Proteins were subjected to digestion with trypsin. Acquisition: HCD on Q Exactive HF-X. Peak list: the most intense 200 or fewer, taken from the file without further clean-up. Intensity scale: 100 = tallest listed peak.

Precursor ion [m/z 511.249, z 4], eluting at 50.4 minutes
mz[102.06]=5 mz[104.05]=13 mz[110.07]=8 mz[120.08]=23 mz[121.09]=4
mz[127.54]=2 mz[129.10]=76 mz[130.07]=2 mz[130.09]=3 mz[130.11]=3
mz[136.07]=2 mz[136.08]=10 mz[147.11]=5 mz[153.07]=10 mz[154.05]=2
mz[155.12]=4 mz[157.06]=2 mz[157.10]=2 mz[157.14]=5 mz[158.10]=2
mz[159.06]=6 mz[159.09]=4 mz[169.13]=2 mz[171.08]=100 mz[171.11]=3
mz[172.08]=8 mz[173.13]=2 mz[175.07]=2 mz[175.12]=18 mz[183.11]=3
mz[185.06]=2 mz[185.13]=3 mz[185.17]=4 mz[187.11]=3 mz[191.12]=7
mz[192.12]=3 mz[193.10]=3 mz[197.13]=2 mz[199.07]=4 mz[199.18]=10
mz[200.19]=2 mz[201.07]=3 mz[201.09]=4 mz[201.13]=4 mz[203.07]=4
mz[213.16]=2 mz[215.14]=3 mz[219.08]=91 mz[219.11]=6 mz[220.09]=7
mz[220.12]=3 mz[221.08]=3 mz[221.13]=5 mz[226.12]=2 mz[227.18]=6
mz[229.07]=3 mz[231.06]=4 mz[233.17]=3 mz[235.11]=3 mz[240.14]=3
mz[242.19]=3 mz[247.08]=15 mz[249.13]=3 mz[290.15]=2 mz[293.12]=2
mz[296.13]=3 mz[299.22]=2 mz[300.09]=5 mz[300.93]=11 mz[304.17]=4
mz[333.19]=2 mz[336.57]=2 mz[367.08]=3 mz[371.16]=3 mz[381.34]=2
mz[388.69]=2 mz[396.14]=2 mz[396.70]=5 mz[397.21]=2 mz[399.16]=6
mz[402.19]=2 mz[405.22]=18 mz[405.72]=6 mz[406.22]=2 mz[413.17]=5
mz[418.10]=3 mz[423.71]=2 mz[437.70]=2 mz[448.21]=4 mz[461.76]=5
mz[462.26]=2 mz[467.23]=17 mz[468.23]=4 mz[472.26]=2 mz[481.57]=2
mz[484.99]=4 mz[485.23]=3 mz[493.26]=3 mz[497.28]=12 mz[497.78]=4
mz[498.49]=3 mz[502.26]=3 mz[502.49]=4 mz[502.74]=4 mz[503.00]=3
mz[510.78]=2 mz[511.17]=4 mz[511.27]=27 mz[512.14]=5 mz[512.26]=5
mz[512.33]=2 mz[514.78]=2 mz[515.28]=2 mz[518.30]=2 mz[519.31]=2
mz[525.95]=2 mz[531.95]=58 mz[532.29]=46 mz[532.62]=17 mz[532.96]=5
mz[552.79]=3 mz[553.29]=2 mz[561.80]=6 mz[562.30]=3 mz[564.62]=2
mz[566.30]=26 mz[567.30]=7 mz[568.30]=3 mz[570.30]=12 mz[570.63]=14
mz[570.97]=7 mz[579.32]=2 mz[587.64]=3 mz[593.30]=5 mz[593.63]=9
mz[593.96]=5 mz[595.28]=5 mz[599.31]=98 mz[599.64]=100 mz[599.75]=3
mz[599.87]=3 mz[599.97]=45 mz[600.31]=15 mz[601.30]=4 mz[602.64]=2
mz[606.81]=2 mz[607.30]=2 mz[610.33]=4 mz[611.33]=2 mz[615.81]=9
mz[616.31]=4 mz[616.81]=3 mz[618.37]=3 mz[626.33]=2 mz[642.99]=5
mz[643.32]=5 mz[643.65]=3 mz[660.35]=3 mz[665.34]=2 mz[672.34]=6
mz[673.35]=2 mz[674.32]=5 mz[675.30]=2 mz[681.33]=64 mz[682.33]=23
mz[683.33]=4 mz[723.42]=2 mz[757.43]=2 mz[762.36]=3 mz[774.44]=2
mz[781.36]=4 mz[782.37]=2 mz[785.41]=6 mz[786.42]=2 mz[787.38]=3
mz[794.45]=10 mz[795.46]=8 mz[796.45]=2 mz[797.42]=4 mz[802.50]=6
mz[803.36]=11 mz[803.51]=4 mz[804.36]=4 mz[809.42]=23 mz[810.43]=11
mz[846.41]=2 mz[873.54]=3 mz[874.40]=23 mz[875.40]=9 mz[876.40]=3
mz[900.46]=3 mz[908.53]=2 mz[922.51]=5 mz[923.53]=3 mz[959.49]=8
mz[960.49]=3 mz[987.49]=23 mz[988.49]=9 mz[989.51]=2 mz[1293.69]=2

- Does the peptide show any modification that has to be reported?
  Nope.

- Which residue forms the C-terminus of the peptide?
  Arginine (R)

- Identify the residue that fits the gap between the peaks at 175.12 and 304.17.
  The residue mass of glutamate (E) is 129.04, which matches the gap of 129.05.

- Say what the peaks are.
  {"102.06": "imm. E", "104.05": "imm. M", "136.08": "imm. Y", "157.14": "AL-CO internal", "158.10": "y1-NH3+", "175.07": "SD-CO internal", "175.12": "y1+", "185.06": "SD-H2O internal", "185.13": "AL internal", "201.09": "EA internal", "203.07": "SD internal", "219.08": "a2+", "220.09": "a2+ isotope", "229.07": "b2-H2O+", "242.19": "LK internal", "247.08": "b2+", "293.12": "YE internal", "304.17": "y2+", "396.70": "y6-NH3++", "397.21": "y6-NH3++ isotope", "405.22": "y6++", "405.72": "y6++ isotope", "406.22": "y6++ 2nd isotope", "461.76": "y7++", "462.26": "y7++ isotope", "467.23": "y3+", "468.23": "y3+ isotope", "472.26": "SRVE internal", "497.28": "y8++", "497.78": "y8++ isotope", "531.95": "y13+++", "532.29": "y13+++ isotope", "532.62": "y13+++ 2nd isotope", "532.96": "y13+++ 3rd isotope", "552.79": "y9-H2O++", "553.29": "y9-H2O++ isotope", "561.80": "y9++", "562.30": "y9++ isotope", "566.30": "y4+", "567.30": "y4+ isotope", "568.30": "y4+ 2nd isotope", "570.30": "y14+++", "570.63": "y14+++ isotope", "570.97": "y14+++ 2nd isotope", "599.31": "y15+++", "599.64": "y15+++ isotope", "599.97": "y15+++ 2nd isotope", "600.31": "y15+++ 3rd isotope", "626.33": "y10++", "642.99": "y16+++", "643.32": "y16+++ isotope", "643.65": "y16+++ 2nd isotope", "681.33": "y5+", "682.33": "y5+ isotope", "683.33": "y5+ 2nd isotope", "797.42": "y13++", "809.42": "y6+", "810.43": "y6+ isotope", "922.51": "y7+"}

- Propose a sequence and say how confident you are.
  DMSDSRVEEALKDVYER
Match probability: 99%
Other contenders: -

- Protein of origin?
  DNA-directed RNA polymerase subunit beta (rpoB, A0AB35G0Y6, Leuconostoc gelidum), residues 229 to 245 (not unique: other genes encoding it, 1).

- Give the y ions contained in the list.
  y1, y2, y3, y4, y5, y6, y7, y8, y9, y10, y13, y14, y15 and y16.